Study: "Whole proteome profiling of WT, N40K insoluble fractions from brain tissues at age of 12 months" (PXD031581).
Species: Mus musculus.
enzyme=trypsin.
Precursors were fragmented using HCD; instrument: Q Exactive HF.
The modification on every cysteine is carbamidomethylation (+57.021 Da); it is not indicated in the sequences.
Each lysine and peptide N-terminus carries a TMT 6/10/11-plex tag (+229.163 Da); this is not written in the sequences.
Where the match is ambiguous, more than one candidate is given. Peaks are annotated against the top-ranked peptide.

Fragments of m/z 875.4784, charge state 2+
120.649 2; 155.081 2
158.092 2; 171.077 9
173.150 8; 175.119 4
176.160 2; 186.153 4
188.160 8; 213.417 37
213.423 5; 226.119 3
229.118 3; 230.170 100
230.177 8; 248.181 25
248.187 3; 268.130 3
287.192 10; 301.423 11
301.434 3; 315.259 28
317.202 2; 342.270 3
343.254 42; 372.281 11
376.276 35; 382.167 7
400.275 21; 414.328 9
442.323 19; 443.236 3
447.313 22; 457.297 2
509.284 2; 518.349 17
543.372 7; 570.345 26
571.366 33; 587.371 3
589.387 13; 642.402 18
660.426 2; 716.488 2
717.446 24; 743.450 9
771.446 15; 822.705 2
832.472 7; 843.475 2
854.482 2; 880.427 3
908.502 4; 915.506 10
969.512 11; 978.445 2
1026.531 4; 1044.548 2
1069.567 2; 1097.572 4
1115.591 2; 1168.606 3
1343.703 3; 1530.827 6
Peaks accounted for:
mz,ion
376.28,y1
447.31,y2
518.35,y3
589.39,y4
660.43,y5
717.45,y6
832.47,y7
343.25,b1
442.32,b2
571.37,b3
642.40,b4
771.45,b5
915.51,y8-64
1044.55,y9-64
1115.59,y10-64
1343.70,y12-64
854.48,b6-64
969.51,b7-64
1026.53,b8-64
1097.57,b9-64
1168.61,b10-64
315.26,a1
414.33,a2
543.37,a3
743.45,a5
843.48,p-64(2+)
229.12,internal-VE
230.17,intact tag
Top hit: LVEAEM(ox)DGAAAAK - 99%
PTMs: oxidation on M6
Calculated mass: 1748.9384 Da
Precursor error: +2.2 ppm
Backbone bonds with an ion: 12 of 12
Order not fixed by the main ion series: none